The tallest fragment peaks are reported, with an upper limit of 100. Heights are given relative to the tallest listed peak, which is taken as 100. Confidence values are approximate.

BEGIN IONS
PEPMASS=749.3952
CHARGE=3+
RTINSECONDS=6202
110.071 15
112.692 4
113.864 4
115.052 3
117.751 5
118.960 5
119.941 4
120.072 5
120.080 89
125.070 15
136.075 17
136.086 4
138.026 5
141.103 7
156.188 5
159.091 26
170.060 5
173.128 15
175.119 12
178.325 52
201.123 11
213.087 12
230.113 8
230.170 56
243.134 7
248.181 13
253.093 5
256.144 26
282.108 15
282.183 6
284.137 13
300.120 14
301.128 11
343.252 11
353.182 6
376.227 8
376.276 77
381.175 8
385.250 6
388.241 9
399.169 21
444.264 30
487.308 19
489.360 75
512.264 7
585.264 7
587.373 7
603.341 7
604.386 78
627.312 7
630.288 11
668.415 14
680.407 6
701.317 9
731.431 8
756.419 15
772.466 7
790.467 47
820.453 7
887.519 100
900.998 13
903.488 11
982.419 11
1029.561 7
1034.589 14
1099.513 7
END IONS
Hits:
* WNSLEAPDSVLFPWDLK(+229.16) | confident
Modifications: a TMT 6/10/11-plex tag on K17
Formula: C104[13C]4H157N22[15N]O29
Calculated mass: 2245.1622 Da
Precursor error: +0.7 ppm
Backbone bonds with an ion: 9 of 16
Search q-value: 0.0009
Species: Homo sapiens
Ion assignments: 376.276 (y1); 489.360 (y2); 604.386 (y3); 790.467 (y4); 887.519 (y5); 444.264 (y5^2); 1034.589 (y6); 301.128 (b2); 630.288 (b5); 1099.513 (b10); 982.419 (b9-H2O); 173.128 (int(SL-CO)); 201.123 (int(SL)); 213.087 (int(PD)); 243.134 (int(LE)); 256.144 (int(PW-CO)); 282.108 (int(PDS-H2O)); 284.137 (int(PW)); 300.120 (int(PDS)); 399.169 (int(PWD)); 120.080 (immonium F); 159.091 (immonium W); 230.170 (tag ion)

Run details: Source species: Homo sapiens. Digestion enzyme: trypsin. The peptide ions were fragmented by HCD; the mass spectrometer was Orbitrap Fusion Lumos.